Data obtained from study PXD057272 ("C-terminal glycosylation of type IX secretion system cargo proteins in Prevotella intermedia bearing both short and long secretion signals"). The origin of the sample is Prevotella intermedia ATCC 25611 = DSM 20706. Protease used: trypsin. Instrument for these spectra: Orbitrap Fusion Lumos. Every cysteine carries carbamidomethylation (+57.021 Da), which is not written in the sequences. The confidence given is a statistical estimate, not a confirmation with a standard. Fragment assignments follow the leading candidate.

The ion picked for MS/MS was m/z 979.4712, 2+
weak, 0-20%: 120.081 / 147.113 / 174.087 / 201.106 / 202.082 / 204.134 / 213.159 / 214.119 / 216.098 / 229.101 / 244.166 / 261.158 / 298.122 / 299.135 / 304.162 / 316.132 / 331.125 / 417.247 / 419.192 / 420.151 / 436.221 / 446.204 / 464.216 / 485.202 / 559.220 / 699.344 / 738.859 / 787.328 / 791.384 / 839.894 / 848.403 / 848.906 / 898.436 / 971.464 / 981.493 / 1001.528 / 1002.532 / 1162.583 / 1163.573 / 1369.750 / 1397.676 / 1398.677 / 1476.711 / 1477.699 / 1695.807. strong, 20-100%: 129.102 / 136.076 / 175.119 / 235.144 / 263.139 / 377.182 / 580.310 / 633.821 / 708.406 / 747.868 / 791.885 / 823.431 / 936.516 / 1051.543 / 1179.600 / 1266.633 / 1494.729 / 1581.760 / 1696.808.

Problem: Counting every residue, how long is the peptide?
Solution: It contains 16 residues.

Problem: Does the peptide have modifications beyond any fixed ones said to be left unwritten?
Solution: Modifications to report: none.

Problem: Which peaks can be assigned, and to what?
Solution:
175.119 → y1
304.162 → y2
417.247 → y3
580.310 → y4
708.406 → y5
823.431 → y6
936.516 → y7
1051.543 → y8
1179.600 → y9
1266.633 → y10
633.821 → y10^2
1397.676 → y11
699.344 → y11^2
1494.729 → y12
747.868 → y12^2
1581.760 → y13
791.384 → y13^2
1695.807 → y14
848.403 → y14^2
263.139 → b2
377.182 → b3
464.216 → b4
1162.583 → y9-NH3
1476.711 → y12-H2O
1477.699 → y12-NH3
738.859 → y12-H2O^2
839.894 → y14-NH3^2
446.204 → b4-H2O
235.144 → a2
436.221 → a4
174.087 → int(NS-CO)
201.106 → int(PM-CO)
202.082 → int(NS)
214.119 → int(VN)
216.098 → int(SQ)
229.101 → int(PM)
298.122 → int(SPM-H2O)
299.135 → int(NSP)
316.132 → int(SPM)
331.125 → int(SQD)
559.220 → int(PMSQD)
136.076 → imm(Y)
791.885 → y13^2 M+1
848.906 → y14^2 M+1
1398.677 → y11 M+1
1696.808 → y14 M+1

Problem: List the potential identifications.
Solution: YVNSPMSQDIDKYIER
Estimated probability: 99%